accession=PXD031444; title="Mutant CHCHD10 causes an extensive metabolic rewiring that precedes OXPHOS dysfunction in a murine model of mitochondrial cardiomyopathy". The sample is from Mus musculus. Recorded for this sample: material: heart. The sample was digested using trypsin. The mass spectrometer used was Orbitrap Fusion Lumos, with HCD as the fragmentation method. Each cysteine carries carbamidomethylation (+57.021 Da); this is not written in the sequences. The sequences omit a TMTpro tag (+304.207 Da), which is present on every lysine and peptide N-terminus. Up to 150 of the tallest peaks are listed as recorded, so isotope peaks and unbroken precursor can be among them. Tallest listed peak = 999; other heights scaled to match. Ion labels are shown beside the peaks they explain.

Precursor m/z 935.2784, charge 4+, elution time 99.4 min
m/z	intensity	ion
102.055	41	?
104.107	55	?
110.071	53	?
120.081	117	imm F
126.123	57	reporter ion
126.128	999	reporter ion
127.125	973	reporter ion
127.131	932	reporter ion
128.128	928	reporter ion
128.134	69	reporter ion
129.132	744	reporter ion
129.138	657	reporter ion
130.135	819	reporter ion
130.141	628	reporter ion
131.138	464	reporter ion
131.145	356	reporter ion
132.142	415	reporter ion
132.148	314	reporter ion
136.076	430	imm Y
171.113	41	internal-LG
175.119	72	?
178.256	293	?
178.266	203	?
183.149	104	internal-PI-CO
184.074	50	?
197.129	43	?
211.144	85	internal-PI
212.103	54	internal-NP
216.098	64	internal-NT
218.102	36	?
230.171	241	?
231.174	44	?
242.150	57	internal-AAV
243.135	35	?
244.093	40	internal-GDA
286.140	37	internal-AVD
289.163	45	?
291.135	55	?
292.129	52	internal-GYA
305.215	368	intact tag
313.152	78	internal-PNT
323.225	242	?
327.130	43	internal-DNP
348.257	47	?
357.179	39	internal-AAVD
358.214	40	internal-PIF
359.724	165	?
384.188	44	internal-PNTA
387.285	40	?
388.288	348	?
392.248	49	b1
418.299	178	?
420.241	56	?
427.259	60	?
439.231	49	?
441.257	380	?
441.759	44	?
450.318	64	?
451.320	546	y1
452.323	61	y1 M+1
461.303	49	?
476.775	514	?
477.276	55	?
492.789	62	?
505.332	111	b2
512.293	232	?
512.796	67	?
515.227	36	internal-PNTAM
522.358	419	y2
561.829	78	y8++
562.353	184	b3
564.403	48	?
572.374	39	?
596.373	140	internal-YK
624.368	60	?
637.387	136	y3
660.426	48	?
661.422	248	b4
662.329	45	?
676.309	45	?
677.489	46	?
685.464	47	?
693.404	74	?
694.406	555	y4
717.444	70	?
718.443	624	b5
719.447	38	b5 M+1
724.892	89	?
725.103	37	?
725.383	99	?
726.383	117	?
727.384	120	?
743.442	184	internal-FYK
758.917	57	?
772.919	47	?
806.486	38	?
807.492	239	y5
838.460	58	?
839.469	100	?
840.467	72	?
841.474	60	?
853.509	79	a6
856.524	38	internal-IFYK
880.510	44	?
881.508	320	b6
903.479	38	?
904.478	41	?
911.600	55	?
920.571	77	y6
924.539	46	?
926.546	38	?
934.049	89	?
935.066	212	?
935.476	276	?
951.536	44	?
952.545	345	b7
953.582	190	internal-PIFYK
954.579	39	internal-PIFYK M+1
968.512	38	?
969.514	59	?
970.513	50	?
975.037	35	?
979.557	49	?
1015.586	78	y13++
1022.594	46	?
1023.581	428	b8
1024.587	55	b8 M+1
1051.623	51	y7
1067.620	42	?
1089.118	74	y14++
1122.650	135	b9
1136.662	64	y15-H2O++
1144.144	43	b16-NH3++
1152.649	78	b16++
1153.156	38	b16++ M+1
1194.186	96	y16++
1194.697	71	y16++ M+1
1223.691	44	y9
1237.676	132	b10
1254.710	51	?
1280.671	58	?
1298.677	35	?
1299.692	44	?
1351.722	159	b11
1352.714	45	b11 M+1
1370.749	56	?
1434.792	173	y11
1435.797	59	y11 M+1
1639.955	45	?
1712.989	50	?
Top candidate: SLGVGYAAVDNPIFYKPNTAMLLGDAK (99%)
Monoisotopic mass: 3737.0684 Da | Explained intensity: 71% | Backbone bonds with an ion: 23 of 26 | Protein match: NAD(P) transhydrogenase, mitochondrial (Nnt, Q61941) | Position in protein: 1044-1070 | Protein's organism: Mus musculus | Order taken from the database: P12-I13, Y15-K16, P17-N18